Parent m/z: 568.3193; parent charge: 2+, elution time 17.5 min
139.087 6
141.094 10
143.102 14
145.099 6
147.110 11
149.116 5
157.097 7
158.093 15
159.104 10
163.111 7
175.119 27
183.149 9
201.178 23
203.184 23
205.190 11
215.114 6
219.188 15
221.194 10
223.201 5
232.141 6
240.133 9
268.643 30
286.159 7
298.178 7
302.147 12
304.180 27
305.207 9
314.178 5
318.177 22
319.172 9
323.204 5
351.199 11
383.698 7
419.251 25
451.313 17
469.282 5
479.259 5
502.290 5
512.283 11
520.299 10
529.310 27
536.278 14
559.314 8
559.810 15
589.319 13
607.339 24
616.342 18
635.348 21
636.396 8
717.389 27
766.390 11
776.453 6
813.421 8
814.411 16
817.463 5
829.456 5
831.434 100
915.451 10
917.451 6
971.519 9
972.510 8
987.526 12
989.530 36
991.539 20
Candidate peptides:
1. (itraq8)-NTSPISGR - confident
Mods: an iTRAQ 8-plex tag on the N-terminus
Formula: C40[13C]7H82N15[15N]O16
Theoretical neutral mass: 1134.6300 Da
Precursor mass error: -5.2 ppm
Intensity explained: 30%
Bond coverage: 6 of 7
Neutral mass: 1134.624 Da
Cleavage: one end was not made by the enzyme
Fragment ions:
158.093	y1-NH3
175.119	y1
215.114	y2-NH3
232.141	y2
298.178	internal SPI
302.147	y3-NH3
319.172	y3
419.251	b1
502.290	b2-H2O
512.283	y5-NH3
520.299	b2
529.310	y5
559.314	precursor-H2O^2+
559.810	precursor-NH3^2+
589.319	b3-H2O
607.339	b3
616.342	y6
717.389	y7
817.463	b5

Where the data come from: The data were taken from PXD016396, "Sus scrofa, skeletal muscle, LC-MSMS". In terms of species, the sample is from Sus scrofa domesticus. Sample details: run type: fraction series; strain: Duroc x Landrace x Large White crossbred; material: longissimus dorsi skeletal muscle; multiplexed diets: control (1.31% lysine), lysine deficiency (0.83% lysine), lysine rescue, pooled reference; fraction: 14. The proteins had been digested by trypsin. Fragmentation was carried out by HCD, with Orbitrap Fusion as the instrument.